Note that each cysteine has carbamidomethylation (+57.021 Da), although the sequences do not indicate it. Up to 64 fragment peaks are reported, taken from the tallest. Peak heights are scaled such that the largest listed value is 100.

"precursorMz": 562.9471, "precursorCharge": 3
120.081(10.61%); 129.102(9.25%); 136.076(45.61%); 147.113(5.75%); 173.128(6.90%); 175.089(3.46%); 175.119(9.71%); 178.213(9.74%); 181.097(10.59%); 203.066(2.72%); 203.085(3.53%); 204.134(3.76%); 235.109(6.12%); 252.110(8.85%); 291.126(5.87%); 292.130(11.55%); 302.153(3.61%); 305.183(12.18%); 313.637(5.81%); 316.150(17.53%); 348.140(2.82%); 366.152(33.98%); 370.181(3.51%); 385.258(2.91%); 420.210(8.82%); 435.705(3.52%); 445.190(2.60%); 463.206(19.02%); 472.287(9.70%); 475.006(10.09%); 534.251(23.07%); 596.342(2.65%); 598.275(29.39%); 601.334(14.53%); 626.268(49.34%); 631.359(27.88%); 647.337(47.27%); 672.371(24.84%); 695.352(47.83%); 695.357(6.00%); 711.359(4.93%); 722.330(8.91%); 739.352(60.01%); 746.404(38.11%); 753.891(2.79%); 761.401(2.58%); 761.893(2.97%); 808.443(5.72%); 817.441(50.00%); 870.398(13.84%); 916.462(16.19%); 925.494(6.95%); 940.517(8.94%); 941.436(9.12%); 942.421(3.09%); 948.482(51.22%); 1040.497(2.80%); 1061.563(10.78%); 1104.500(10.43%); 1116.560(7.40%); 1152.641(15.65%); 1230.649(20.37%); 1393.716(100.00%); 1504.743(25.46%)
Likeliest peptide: HNNPYIMAVLNDGTK
How sure: near certain
Calculated mass: 1685.8195 Da | Error: -0.0 ppm | Matched intensity: 55% | Bonds covered: 12 of 14 | Neutral mass: 1685.819 Da | Order taken from the database: H1-N2, G13-T14
Peaks accounted for:
mz,ion
129.102,y1-H2O
136.076,imm Y
147.113,y1
175.089,internal MA-CO
203.085,internal MA
252.110,b2
302.153,internal MAV
305.183,y3
313.637,b5++
348.140,b3-H2O
366.152,b3
370.181,b6++
420.210,y4
435.705,b7++
445.190,b4-H2O
463.206,b4
534.251,y5
598.275,a5
626.268,b5
647.337,y6
711.359,a6
722.330,b6-NH3
739.352,b6
746.404,y7
817.441,y8
870.398,b7
941.436,b8
948.482,y9
1040.497,b9
1061.563,y10

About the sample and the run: Species in the dataset: Spodoptera frugiperda and Trichoplusia ni. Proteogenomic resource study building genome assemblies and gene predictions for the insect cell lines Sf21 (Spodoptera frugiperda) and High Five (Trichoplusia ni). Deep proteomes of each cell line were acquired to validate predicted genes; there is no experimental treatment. Recorded for this sample: strain: High Five; material: cells; extract: tryptic peptides, high pH reversed-phase prefractionated; method: MaxQuant Andromeda peak list, HCD FTMS. Digest: trypsin. Fragment m/z values are singly charged equivalents where a charge could be assigned, and as recorded otherwise.